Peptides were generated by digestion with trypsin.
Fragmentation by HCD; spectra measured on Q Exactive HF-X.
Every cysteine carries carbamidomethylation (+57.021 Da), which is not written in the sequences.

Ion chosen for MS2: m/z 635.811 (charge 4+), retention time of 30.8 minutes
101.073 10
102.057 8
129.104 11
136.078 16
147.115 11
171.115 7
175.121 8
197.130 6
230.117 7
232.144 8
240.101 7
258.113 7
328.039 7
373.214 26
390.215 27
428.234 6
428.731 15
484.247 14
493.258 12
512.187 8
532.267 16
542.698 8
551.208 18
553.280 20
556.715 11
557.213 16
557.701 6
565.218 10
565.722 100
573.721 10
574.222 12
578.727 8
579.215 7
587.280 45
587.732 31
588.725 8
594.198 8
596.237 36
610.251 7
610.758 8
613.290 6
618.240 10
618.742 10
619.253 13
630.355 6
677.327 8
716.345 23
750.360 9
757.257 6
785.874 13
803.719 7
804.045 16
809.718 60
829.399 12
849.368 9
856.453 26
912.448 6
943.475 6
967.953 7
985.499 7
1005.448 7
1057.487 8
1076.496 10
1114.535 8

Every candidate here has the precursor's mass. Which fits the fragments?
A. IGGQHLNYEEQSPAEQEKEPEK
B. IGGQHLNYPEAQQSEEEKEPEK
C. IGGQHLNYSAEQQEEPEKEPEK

The answer is IGGQHLNYSAEQQEEPEKEPEK, option C.

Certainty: 0.99
Ions assigned:
y1	147.12
y3	373.21
y5	630.36
y7	856.45
y7²⁺	428.73
y8	985.50
y9	1114.54
y12²⁺	750.36
y13²⁺	785.87
y14²⁺	829.40
y16²⁺	967.95
y21³⁺	809.72
b2	171.12
b5	493.26
y1-H2O	129.10
y4-H2O	484.25
y10-NH3²⁺	613.29
y11-NH3²⁺	677.33
Q immonium	101.07
E immonium	102.06
Y immonium	136.08